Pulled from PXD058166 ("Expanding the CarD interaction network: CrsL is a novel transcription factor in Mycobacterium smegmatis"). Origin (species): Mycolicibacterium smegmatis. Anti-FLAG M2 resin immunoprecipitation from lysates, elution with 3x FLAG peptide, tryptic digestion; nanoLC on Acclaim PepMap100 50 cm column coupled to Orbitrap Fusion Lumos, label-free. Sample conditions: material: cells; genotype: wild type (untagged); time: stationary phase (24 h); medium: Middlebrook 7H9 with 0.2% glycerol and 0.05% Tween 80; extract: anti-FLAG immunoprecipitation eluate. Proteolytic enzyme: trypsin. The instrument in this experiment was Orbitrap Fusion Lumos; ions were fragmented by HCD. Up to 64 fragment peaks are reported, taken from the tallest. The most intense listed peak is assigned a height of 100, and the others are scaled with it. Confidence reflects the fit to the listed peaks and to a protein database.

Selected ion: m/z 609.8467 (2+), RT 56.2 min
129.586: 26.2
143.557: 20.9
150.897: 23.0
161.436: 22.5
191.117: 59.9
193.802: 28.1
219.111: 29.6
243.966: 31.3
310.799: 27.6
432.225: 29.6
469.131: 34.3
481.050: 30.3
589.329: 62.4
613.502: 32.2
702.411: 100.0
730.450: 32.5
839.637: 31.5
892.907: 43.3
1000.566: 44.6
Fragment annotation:
589.329 → y5
702.411 → y6
1000.566 → y9
219.111 → b2
191.117 → a2
Rank 1: AFANLIEATLR
Estimated confidence: 0.90
Competing matches: -
Calculated monoisotopic mass: 1217.6768 Da
Mass error: +1.7 ppm
Protein match: NAD-specific glutamate dehydrogenase (gdh, A0R1C2)
Residues: 713-723
Order taken from the database: A1-F2, A3-L5, E7-R11